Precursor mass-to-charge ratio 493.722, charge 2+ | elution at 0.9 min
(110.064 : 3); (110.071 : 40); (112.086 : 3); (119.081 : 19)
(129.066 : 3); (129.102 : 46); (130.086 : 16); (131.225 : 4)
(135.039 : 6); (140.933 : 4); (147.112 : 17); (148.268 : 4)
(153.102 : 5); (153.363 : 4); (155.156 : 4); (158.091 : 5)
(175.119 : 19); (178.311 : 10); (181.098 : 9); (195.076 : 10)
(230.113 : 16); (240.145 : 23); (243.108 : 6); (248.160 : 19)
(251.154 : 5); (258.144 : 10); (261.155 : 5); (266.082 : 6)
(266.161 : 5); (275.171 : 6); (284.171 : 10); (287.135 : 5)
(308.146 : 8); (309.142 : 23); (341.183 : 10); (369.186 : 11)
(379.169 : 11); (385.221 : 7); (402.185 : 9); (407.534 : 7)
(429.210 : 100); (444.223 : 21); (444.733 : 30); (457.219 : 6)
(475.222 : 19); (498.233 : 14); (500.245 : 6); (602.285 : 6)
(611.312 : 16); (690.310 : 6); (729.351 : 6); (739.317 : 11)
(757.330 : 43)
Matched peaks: 147.11 y1 +K, 248.16 y2 +T, 385.22 y3 +H, 500.25 y4 +D, 757.33 y6 +PC(+57.02), 379.17 y6 2+, 230.11 b2 +TQ, 129.10 y1-H2O, 130.09 y1-NH3, 739.32 y6-H2O, 110.07 imm(H)
Possible peptides:
#1 TQPC(+57.02)DHTK	0.99
Chemical formula: C39H63N13O15S; Theoretical neutral mass: 985.4287 Da; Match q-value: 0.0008; From protein: CCN family member 1 (CCN1, O00622); Location: 67-74; Taxon: Homo sapiens; Observed mass: 985.429 Da; Residues whose order the peaks leave open: T1-Q2, P3-C4

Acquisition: Origin (species): Homo sapiens. Sample details: strain: HEK293T; material: cells; genotype: overexpression of Flag-tagged Amuc_2172; treatment: bait: Flag-Amuc_2172; extract: anti-Flag immunoprecipitation. The peptides come from proteins digested with trypsin. Mass spectrometer Orbitrap Fusion Lumos, fragmentation HCD.